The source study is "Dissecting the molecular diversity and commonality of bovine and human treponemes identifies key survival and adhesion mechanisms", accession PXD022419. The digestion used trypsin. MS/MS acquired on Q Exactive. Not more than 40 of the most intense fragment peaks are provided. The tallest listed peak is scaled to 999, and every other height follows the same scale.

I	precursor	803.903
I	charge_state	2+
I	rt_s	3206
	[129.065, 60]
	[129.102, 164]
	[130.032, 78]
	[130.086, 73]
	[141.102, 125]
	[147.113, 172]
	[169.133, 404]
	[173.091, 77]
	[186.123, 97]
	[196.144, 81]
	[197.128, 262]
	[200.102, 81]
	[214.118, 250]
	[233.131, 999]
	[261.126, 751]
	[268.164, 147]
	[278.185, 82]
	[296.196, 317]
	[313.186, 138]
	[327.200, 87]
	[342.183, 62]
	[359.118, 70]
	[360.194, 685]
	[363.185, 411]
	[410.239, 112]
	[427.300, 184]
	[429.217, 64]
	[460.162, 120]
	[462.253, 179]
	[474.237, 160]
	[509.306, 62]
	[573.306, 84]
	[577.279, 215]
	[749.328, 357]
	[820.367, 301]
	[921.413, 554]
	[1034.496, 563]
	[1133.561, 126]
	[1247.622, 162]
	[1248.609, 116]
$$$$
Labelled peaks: 129.07 (AG internal) | 129.10 (y1-H2O) | 130.09 (y1-NH3) | 147.11 (y1) | 173.09 (TA internal) | 186.12 (VN-CO internal) | 197.13 (b2-CH4SO) | 214.12 (VN internal) | 233.13 (a2) | 261.13 (b2) | 296.20 (b3-CH4SO) | 313.19 (VNV internal) | 327.20 (LVN internal) | 342.18 (b3-H2O) | 359.12 (AGDD internal) | 360.19 (b3) | 363.19 (y3) | 410.24 (b4-CH4SO) | 462.25 (y4) | 474.24 (b4) | 509.31 (b5-CH4SO) | 573.31 (b5) | 577.28 (y5) | 749.33 (y7) | 820.37 (y8) | 921.41 (y9) | 1034.50 (y10) | 1133.56 (y11)
Call: M(ox)LVNVLTAGDDVSEK
Posterior probability: 0.99
Competing matches: nothing close
Modifications: oxidation on M1; Molecular formula: C67H115N17O26S; Intensity explained: 82%; Bond coverage: 11 of 14; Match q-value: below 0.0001; Protein match: Thioredoxin-like fold domain-containing protein (HMPREF9195_00896, A0AA87TFA6); Position in protein: 1-15; Precursor neutral mass: 1605.791 Da